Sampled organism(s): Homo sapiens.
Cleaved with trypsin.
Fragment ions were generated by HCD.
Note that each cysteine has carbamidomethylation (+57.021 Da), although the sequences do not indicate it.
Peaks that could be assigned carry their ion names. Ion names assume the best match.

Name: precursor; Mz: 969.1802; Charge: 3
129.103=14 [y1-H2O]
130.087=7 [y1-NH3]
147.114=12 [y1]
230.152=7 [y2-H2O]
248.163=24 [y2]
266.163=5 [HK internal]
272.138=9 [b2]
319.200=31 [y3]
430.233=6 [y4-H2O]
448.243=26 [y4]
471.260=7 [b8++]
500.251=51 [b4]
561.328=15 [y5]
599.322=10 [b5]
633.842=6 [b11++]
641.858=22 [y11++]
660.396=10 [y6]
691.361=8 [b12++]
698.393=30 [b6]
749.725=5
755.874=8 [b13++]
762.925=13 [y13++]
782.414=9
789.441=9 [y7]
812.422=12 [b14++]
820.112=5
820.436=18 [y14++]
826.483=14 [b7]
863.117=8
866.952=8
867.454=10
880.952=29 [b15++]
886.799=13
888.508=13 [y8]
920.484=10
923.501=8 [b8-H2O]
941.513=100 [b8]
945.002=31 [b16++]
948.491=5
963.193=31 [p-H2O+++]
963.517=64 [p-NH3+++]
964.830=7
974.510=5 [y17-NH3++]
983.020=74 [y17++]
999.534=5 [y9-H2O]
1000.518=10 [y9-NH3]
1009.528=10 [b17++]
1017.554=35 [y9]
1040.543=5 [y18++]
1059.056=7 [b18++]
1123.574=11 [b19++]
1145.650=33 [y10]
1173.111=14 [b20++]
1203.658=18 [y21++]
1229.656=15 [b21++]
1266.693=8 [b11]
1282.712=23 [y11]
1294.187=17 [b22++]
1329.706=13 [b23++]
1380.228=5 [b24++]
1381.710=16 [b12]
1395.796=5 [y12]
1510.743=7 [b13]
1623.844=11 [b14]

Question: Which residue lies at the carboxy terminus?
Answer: Lysine, K.

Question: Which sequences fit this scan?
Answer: RDIDVVKDPVEDELHKEVEVIEATK
Est. probability: 0.99

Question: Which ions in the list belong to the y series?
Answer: y1, y2, y3, y4, y5, y6, y7, y8, y9, y10, y11, y12, y13, y14, y17, y18 and y21.